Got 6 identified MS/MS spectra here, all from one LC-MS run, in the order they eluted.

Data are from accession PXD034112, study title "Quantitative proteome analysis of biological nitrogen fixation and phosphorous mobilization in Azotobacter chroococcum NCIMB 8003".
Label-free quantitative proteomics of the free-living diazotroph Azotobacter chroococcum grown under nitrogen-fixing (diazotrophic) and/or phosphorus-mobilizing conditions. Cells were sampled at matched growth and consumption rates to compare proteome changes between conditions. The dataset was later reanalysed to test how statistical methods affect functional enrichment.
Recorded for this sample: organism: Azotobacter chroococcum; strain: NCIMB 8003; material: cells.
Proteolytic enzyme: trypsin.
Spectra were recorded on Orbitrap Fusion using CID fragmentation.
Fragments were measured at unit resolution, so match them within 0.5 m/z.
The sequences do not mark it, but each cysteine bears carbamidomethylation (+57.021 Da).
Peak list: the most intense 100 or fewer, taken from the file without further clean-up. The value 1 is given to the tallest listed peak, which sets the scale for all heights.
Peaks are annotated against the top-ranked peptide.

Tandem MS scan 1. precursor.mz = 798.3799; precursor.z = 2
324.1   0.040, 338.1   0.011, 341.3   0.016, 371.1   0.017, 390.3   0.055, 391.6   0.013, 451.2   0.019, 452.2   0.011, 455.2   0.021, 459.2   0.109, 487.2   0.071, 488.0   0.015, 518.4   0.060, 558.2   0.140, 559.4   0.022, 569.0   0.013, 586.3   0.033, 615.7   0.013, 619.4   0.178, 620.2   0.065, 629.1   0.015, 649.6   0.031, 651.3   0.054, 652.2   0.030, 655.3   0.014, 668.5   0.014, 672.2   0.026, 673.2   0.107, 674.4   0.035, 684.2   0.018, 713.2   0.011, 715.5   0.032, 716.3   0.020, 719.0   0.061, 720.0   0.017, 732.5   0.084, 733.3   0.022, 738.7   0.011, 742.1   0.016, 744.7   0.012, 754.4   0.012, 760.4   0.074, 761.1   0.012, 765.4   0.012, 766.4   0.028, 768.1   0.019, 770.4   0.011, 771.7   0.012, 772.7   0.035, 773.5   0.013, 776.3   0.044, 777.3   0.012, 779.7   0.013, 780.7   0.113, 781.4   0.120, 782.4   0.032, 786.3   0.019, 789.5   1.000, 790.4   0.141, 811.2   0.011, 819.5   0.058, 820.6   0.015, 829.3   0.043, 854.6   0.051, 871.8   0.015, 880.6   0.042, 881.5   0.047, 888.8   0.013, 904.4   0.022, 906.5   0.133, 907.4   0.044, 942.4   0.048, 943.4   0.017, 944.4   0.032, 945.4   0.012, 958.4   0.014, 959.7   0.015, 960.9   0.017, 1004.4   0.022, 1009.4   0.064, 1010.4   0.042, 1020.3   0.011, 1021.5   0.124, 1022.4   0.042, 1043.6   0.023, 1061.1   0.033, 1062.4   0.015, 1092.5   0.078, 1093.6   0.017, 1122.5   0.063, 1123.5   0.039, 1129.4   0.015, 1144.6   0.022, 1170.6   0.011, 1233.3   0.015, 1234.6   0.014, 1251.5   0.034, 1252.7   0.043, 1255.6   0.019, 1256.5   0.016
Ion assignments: 390.3 = y3, 518.4 = y4, 619.4 = y5, 732.5 = y6, 819.5 = y7, 906.5 = y8, 1021.5 = y9, 1092.5 = y10, 715.5 = y6-NH3, 324.1 = b3-NH3, 487.2 = b4-NH3, 558.2 = b5-NH3, 672.2 = b6-H2O, 673.2 = b6-NH3, 760.4 = b7-NH3, 789.5 = precursor-H2O 2+, 488.0 = b4-NH3 iso1, 559.4 = b5-NH3 iso1, 674.4 = b6-NH3 iso1, 733.3 = y6 iso1, 820.6 = y7 iso1, 907.4 = y8 iso1, 1022.4 = y9 iso1, 1093.6 = y10 iso1
First choice: QPDYADSSLTQNTR
Confidence: almost certain

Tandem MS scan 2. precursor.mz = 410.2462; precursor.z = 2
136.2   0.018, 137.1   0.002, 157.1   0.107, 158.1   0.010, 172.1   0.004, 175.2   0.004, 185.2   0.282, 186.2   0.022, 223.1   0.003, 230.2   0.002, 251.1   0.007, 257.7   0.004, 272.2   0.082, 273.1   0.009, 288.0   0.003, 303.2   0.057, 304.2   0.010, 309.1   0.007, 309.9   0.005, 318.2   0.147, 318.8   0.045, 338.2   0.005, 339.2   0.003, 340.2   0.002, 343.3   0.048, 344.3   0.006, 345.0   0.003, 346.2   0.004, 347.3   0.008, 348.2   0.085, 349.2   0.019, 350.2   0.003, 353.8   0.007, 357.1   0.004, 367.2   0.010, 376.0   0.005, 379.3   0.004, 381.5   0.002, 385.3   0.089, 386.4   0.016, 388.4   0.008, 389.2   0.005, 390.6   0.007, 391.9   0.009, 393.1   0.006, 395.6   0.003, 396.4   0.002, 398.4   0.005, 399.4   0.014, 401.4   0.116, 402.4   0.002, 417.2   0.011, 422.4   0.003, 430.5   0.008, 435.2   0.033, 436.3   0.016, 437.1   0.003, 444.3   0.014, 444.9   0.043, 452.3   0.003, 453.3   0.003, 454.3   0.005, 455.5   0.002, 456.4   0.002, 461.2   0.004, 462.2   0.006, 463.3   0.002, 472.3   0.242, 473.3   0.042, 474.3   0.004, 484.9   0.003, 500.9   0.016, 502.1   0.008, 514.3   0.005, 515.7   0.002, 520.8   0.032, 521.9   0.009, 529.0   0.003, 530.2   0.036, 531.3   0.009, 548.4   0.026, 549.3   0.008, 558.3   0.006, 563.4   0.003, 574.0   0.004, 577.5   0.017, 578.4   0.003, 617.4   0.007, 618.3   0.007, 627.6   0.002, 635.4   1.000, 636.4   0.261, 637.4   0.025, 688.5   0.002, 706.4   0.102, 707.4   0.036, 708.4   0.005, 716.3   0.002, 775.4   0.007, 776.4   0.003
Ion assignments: 272.2 = y2, 385.3 = y3, 472.3 = y4, 635.4 = y5, 318.2 = y5 2+, 706.4 = y6, 185.2 = b2, 348.2 = b3, 435.2 = b4, 548.4 = b5, 530.2 = b5-H2O, 157.1 = a2 or y1-H2O, 401.4 = precursor-H2O 2+, 386.4 = y3 iso1, 473.3 = y4 iso1, 531.3 = b5-H2O iso1, 549.3 = b5 iso1, 636.4 = y5 iso1, 707.4 = y6 iso1
First choice: IAYSIPR
Confidence: almost certain

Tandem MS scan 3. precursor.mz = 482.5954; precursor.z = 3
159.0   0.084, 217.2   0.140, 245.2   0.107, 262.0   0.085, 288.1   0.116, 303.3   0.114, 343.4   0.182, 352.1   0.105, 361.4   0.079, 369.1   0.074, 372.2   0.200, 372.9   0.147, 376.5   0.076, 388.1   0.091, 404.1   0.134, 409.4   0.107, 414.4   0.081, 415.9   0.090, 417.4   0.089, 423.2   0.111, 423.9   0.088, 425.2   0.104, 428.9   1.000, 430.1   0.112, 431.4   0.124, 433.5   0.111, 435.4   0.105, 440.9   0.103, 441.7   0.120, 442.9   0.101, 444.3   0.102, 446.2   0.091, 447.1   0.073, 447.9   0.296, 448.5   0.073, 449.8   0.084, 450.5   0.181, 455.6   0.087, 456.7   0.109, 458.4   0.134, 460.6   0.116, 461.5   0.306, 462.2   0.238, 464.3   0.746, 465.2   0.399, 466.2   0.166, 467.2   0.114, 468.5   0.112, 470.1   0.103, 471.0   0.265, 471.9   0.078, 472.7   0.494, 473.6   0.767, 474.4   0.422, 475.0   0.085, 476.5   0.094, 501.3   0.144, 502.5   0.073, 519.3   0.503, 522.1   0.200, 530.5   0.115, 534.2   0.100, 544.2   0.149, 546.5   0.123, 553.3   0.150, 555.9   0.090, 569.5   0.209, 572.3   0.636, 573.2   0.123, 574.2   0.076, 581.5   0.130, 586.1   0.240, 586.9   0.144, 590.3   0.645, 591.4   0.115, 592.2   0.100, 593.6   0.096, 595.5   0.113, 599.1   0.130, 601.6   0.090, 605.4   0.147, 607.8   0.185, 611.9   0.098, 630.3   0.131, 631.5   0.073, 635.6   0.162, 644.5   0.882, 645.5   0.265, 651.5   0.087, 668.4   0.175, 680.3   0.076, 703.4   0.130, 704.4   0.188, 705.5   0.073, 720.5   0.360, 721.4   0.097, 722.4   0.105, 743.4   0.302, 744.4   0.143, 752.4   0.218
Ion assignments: 303.3 = y3, 404.1 = y4, 519.3 = y5, 590.3 = y6, 703.4 = y7, 458.4 = y9 2+, 581.5 = y11 2+, 630.3 = b6, 743.4 = b7, 372.2 = b7 2+, 428.9 = b8 2+, 464.3 = b9 2+, 572.3 = b11 2+, 607.8 = b12 2+, 591.4 = y6 iso1, 744.4 = b7 iso1
First choice: ARGMDVLIADTAGR
Confidence: almost certain

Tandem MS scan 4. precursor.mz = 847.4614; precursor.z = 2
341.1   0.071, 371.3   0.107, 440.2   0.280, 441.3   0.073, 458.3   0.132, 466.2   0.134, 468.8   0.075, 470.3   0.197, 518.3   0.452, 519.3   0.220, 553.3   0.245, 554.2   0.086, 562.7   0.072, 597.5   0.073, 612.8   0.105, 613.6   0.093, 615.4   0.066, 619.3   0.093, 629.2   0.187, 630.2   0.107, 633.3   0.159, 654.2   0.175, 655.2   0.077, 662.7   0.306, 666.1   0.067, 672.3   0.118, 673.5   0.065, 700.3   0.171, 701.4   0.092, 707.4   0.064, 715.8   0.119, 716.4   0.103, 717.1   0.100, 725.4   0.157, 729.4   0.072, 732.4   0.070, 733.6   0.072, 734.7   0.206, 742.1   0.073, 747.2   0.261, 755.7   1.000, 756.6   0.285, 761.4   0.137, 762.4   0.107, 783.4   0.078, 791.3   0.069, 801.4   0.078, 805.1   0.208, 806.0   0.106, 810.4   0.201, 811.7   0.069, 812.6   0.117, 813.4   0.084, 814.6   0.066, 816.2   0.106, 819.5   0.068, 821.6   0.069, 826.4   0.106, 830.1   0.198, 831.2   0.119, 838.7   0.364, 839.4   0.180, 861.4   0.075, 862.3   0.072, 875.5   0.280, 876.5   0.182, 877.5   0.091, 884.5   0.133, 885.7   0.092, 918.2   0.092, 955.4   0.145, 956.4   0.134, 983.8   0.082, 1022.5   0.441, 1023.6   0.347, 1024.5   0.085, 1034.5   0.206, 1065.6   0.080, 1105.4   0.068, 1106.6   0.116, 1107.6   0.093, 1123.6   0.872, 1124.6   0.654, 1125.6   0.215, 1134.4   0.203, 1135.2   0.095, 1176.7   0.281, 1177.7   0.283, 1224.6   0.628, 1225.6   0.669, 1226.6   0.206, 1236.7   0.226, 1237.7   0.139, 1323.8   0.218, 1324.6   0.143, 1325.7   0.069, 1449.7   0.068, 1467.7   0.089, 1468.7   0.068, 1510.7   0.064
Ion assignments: 518.3 = y5, 633.3 = y6, 761.4 = y7, 875.5 = y8, 1022.5 = y9, 1123.6 = y10, 1236.7 = y11, 1323.8 = y12, 662.7 = y12 2+, 755.7 = y13 2+, 371.3 = b3, 458.3 = b4, 672.3 = b6, 819.5 = b7, 1176.7 = b10, 615.4 = y6-H2O, 1106.6 = y10-NH3, 440.2 = b4-H2O, 801.4 = b7-H2O, 553.3 = b5-H2O or y10-H2O 2+, 838.7 = precursor-H2O 2+, 673.5 = b6 iso1, 876.5 = y8 iso1, 1023.6 = y9 iso1, 1107.6 = y10-NH3 iso1, 1124.6 = y10 iso1, 1237.7 = y11 iso1, 1324.6 = y12 iso1
First choice: AIWSITFNKDGNTVK
Confidence: almost certain

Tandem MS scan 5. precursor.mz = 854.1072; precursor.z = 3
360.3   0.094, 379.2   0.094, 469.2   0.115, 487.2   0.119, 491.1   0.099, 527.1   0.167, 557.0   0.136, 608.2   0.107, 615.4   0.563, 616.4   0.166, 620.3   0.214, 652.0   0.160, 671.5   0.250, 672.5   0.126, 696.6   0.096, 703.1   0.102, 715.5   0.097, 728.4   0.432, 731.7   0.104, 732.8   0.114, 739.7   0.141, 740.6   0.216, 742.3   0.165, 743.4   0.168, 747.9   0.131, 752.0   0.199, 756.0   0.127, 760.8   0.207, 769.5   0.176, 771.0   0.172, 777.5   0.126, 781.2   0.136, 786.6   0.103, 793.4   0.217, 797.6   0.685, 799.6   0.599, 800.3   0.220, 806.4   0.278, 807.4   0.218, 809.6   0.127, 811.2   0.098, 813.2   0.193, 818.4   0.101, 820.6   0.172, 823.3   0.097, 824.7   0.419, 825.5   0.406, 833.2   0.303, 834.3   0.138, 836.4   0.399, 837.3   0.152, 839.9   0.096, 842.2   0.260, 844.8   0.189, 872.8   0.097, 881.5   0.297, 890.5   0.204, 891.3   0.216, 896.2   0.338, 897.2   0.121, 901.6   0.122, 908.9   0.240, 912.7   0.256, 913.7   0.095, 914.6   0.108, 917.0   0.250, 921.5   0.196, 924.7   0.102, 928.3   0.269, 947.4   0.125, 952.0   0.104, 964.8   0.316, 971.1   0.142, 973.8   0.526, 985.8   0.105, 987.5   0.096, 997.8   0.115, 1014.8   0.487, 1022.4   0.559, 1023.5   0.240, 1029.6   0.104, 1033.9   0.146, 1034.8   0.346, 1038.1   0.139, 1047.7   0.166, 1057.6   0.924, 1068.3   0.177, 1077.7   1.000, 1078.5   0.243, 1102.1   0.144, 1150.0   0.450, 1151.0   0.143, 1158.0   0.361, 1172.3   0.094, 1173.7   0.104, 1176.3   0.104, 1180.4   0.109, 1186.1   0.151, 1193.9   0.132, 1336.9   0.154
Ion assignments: 615.4 = y5, 728.4 = y6, 799.6 = y7, 912.7 = y8, 671.5 = b6, 608.2 = b11 2+, 760.8 = b14 2+, 824.7 = b15 2+, 881.5 = b16 2+, 917.0 = b17 2+, 973.8 = b18 2+, 1158.0 = b21 2+, 1193.9 = b22 2+, 616.4 = y5 iso1, 672.5 = b6 iso1, 913.7 = y8 iso1
First choice: SRLAQDANDDEAAYQLAIQQLAR
Confidence: almost certain

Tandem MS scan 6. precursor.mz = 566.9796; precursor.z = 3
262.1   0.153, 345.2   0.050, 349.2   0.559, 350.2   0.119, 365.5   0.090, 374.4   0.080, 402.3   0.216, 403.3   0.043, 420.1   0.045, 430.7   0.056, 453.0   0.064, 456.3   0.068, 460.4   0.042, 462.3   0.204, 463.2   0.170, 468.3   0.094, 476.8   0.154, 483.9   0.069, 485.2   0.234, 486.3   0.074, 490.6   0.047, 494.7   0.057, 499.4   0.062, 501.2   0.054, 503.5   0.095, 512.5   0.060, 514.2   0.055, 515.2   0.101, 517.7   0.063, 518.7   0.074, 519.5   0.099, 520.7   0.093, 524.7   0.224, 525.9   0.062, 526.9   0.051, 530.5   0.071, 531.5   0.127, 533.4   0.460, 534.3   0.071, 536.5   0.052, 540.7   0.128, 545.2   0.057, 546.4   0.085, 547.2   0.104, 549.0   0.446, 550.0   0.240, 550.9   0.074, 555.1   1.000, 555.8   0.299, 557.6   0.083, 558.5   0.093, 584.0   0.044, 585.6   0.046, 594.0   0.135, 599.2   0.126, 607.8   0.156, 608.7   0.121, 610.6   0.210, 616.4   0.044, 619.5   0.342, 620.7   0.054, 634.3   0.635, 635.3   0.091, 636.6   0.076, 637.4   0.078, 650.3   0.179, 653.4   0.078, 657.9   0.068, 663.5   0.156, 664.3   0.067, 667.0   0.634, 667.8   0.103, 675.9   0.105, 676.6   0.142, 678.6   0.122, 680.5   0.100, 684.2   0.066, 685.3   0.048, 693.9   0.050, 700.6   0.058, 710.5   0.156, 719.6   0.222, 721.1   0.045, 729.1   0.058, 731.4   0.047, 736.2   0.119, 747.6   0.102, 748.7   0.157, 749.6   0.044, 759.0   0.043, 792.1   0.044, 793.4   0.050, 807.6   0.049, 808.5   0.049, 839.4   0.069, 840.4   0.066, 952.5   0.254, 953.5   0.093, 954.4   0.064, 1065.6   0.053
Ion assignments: 262.1 = y2, 349.2 = y3, 462.3 = y4, 634.3 = y6, 747.6 = y7, 430.7 = y8 2+, 607.8 = y11 2+, 485.2 = b5, 839.4 = b8, 952.5 = b9, 476.8 = b9 2+, 1065.6 = b10, 533.4 = b10 2+, 619.5 = b12 2+, 675.9 = b13 2+, 719.6 = b14 2+, 663.5 = y12-H2O 2+, 667.0 = b13-H2O 2+, 710.5 = b14-H2O 2+ or b7, 350.2 = y3 iso1, 635.3 = y6 iso1, 953.5 = b9 iso1
First choice: ANGLEPQELIATISSR
Confidence: almost certain